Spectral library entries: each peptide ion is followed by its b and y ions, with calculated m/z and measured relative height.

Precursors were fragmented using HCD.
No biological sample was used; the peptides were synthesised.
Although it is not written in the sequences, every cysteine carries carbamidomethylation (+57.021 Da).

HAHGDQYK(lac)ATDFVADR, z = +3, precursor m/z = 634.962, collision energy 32
```text
  175.119 -> 46 [y1]
  202.095 -> 1 [b4²⁺]
  209.103 -> 14 [b2]
  230.629 -> 1 [y4²⁺]
  259.609 -> 6 [b5²⁺]
  290.146 -> 10 [y2]
  304.164 -> 2 [y5²⁺]
  323.638 -> 30 [b6²⁺]
  346.162 -> 9 [b3]
  361.183 -> 26 [y3]
  403.184 -> 3 [b4]
  405.170 -> 11 [b7²⁺]
  447.719 -> 2 [y8²⁺]
  460.251 -> 34 [y4]
  505.228 -> 62 [b8²⁺]
  518.211 -> 21 [b5]
  540.747 -> 20 [b9²⁺]
  547.777 -> 3 [y9²⁺]
  591.270 -> 4 [b10²⁺]
  607.320 -> 60 [y5]
  646.269 -> 32 [b6]
  648.784 -> 8 [b11²⁺]
  693.338 -> 1 [y11²⁺]
  722.347 -> 49 [y6]
  779.363 -> 2 [y13²⁺]
  809.333 -> 52 [b7]
  823.394 -> 75 [y7]
  847.892 -> 1 [y14²⁺]
  894.432 -> 100 [y8]
  1009.449 -> 11 [b8]
  1080.486 -> 7 [b9]
  1094.548 -> 20 [y9]
  1181.533 -> 1 [b10]
  1257.611 -> 2 [y10]
  1296.560 -> 1 [b11]
  1443.629 -> 1 [b12]
```

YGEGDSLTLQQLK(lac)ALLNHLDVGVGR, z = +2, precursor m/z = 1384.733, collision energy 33
```text
  175.119 -> 33 [y1]
  232.140 -> 17 [y2]
  388.230 -> 40 [y4]
  407.156 -> 5 [b4]
  487.299 -> 100 [y5]
  522.183 -> 7 [b5]
  602.326 -> 26 [y6]
  715.410 -> 20 [y7]
  852.469 -> 27 [y8]
  936.431 -> 6 [b9]
  966.512 -> 30 [y9]
  1064.490 -> 7 [b10]
  1079.596 -> 27 [y10]
  1192.680 -> 25 [y11]
  1263.717 -> 43 [y12]
  1463.833 -> 25 [y13]
  1576.917 -> 9 [y14]
  1704.976 -> 10 [y15]
  1833.034 -> 10 [y16]
```

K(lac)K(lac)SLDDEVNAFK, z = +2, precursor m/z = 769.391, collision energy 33
```text
  147.113 -> 20 [y1]
  294.181 -> 22 [y2]
  365.218 -> 11 [y3]
  401.239 -> 47 [b2]
  479.261 -> 25 [y4]
  488.271 -> 21 [b3]
  578.330 -> 14 [y5]
  707.372 -> 11 [y6]
  716.383 -> 4 [b5]
  822.399 -> 10 [y7]
  937.426 -> 24 [y8]
  960.452 -> 6 [b7]
  1050.510 -> 18 [y9]
  1137.542 -> 100 [y10]
  1337.658 -> 17 [y11]
```

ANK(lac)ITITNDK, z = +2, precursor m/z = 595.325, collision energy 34
```text
  147.113 -> 14 [y1]
  186.087 -> 13 [b2]
  262.140 -> 11 [y2]
  357.213 -> 1 [b6²⁺]
  376.183 -> 16 [y3]
  386.203 -> 74 [b3]
  464.759 -> 1 [b8²⁺]
  477.230 -> 46 [y4]
  499.287 -> 3 [b4]
  502.785 -> 3 [y8²⁺]
  522.272 -> 2 [b9²⁺]
  590.314 -> 19 [y5]
  600.335 -> 1 [b5]
  691.362 -> 100 [y6]
  804.446 -> 58 [y7]
  1004.562 -> 17 [y8]
```

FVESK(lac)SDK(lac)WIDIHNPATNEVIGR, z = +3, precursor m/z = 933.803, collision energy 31
```text
  175.119 -> 100 [y1]
  232.140 -> 44 [y2]
  247.144 -> 44 [b2]
  287.171 -> 2 [y5²⁺]
  332.171 -> 2 [b5²⁺]
  345.224 -> 23 [y3]
  376.187 -> 8 [b3]
  444.293 -> 2 [y4]
  463.219 -> 8 [b4]
  535.783 -> 1 [y10²⁺]
  573.336 -> 4 [y5]
  604.313 -> 2 [y11²⁺]
  663.335 -> 3 [b5]
  687.378 -> 3 [y6]
  718.368 -> 11 [y13²⁺]
  740.354 -> 2 [b11²⁺]
  774.910 -> 6 [y14²⁺]
  859.463 -> 5 [y8]
  865.394 -> 1 [b7]
  867.950 -> 18 [y15²⁺]
  956.516 -> 46 [y9]
  968.008 -> 4 [y16²⁺]
  1065.510 -> 1 [b8]
  1069.037 -> 5 [y18²⁺]
  1070.559 -> 31 [y10]
  1169.095 -> 3 [y19²⁺]
  1207.618 -> 16 [y11]
  1212.611 -> 15 [y20²⁺]
  1277.133 -> 8 [y21²⁺]
  1313.145 -> 1 [b22²⁺]
  1320.702 -> 5 [y12]
  1435.729 -> 5 [y13]
  1548.813 -> 2 [y14]
```

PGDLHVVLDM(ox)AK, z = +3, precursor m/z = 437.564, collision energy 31
```text
  147.113 -> 50 [y1]
  155.081 -> 13 [b2]
  218.150 -> 12 [y2]
  260.629 -> 91 [b5²⁺]
  270.108 -> 28 [b3]
  297.152 -> 5 [y5²⁺]
  310.164 -> 37 [b6²⁺]
  346.686 -> 1 [y6²⁺]
  359.698 -> 14 [b7²⁺]
  365.185 -> 20 [y3]
  383.193 -> 26 [b4]
  396.220 -> 7 [y7²⁺]
  464.750 -> 13 [y8²⁺]
  473.753 -> 11 [b9²⁺]
  480.212 -> 23 [y4]
  520.251 -> 100 [b5]
  547.271 -> 7 [b10²⁺]
  578.805 -> 7 [y10²⁺]
  582.790 -> 1 [b11²⁺]
  593.296 -> 43 [y5]
  607.316 -> 34 [y11²⁺]
  619.320 -> 26 [b6]
  692.365 -> 46 [y6]
  718.388 -> 4 [b7]
  791.433 -> 20 [y7]
  831.472 -> 1 [b8]
  928.492 -> 2 [y8]
  946.499 -> 4 [b9]
```

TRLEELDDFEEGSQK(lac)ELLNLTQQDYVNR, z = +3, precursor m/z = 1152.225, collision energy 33
```text
  175.119 -> 65 [y1]
  289.162 -> 34 [y2]
  388.230 -> 30 [y3]
  551.294 -> 56 [y4]
  629.325 -> 22 [b5]
  666.321 -> 30 [y5]
  742.409 -> 29 [b6]
  794.379 -> 30 [y6]
  857.436 -> 30 [b7]
  922.438 -> 36 [y7]
  972.463 -> 65 [b8]
  1023.485 -> 100 [y8]
  1104.051 -> 26 [y18²⁺]
  1136.569 -> 64 [y9]
  1216.595 -> 46 [b20²⁺]
  1248.574 -> 32 [b10]
  1250.612 -> 100 [y10]
  1363.696 -> 52 [y11]
  1377.617 -> 36 [b11]
  1521.670 -> 22 [b13]
```